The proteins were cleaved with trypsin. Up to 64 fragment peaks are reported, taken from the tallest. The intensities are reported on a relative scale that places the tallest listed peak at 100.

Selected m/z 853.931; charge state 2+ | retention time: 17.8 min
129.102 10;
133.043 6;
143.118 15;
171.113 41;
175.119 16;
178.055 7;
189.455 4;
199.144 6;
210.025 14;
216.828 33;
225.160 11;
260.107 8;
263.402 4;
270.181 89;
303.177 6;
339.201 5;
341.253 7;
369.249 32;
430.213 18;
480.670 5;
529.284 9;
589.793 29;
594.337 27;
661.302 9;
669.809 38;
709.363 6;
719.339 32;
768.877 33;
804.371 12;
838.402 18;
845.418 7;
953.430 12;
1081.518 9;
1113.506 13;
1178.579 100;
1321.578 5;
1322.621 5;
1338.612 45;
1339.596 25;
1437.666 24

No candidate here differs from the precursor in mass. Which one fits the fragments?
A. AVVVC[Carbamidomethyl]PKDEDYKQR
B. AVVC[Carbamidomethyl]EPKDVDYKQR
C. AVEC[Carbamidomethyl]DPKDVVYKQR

Answer: A (AVVVC[Carbamidomethyl]PKDEDYKQR).

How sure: 99%
Fragment matches: 133.04 = imm C(cam) | 143.12 = a2 | 171.11 = b2 | 175.12 = y1 | 199.14 = internal VV | 260.11 = internal VC[Carbamidomethyl] | 270.18 = b3 | 303.18 = y2 | 341.25 = a4 | 369.25 = b4 | 529.28 = b5 | 589.79 = y9 2+ | 594.34 = y4 | 661.30 = y10-NH3 2+ | 669.81 = y10 2+ | 709.36 = y5 | 719.34 = y11 2+ | 768.88 = y12 2+ | 838.40 = y6 | 845.42 = precursor-NH3 2+ | 953.43 = y7 | 1081.52 = y8 | 1178.58 = y9 | 1321.58 = y10-NH3 | 1338.61 = y10 | 1437.67 = y11